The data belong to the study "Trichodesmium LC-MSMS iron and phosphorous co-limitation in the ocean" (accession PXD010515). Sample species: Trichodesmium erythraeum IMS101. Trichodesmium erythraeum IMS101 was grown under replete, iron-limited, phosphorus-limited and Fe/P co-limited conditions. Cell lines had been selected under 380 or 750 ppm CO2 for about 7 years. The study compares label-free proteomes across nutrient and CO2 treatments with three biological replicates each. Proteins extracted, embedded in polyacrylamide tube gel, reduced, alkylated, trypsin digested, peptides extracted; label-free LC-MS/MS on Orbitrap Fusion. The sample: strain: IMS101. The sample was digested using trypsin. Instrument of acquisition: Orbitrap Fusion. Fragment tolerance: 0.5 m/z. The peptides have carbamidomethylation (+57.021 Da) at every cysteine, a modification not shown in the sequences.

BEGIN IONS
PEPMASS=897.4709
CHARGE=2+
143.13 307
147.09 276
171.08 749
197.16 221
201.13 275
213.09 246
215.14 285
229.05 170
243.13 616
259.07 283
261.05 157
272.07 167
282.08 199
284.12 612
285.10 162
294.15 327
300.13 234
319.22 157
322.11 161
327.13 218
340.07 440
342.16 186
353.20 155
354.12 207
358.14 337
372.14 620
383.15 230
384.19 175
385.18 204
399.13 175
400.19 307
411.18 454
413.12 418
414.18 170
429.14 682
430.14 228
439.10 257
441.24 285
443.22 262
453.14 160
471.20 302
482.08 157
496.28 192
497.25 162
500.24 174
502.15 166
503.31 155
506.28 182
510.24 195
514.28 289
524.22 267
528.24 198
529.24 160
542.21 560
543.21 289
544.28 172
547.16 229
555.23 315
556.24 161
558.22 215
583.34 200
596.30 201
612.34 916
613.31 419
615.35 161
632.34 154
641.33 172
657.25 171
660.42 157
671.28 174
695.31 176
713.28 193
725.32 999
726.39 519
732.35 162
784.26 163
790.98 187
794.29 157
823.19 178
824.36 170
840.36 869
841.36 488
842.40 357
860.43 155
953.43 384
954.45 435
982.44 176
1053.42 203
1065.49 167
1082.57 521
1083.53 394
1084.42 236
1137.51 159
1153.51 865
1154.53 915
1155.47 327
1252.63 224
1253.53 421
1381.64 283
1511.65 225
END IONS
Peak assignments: y1 at 147.09 | y2 at 294.15 | y3 at 441.24 | y4 at 555.23 | y5 at 612.34 | y6 at 725.32 | y7 at 840.36 | y8 at 953.43 | y9 at 1082.57 | y10 at 1153.51 | y11 at 1252.63 | y12 at 1381.64 | b2 at 171.08 | b3 at 284.12 | b4 at 413.12 | b5 at 542.21 | b6 at 641.33 | b9 at 954.45 | y9-NH3 at 1065.49 | b5-H2O at 524.22 | a2 at 143.13 | a4 at 385.18 | a5 at 514.28 | y5 13C at 613.31 | y6 13C at 726.39 | y9 13C at 1083.53
Candidates, best first:
- AVIEEVAELDLGNFFK 99%
Mods: none
Calculated mass: 1792.9247 Da
Backbone bonds with an ion: 14 of 15
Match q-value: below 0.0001
Species: Trichodesmium erythraeum
Precursor neutral mass: 1792.927 Da
Order taken from the database: A1-V2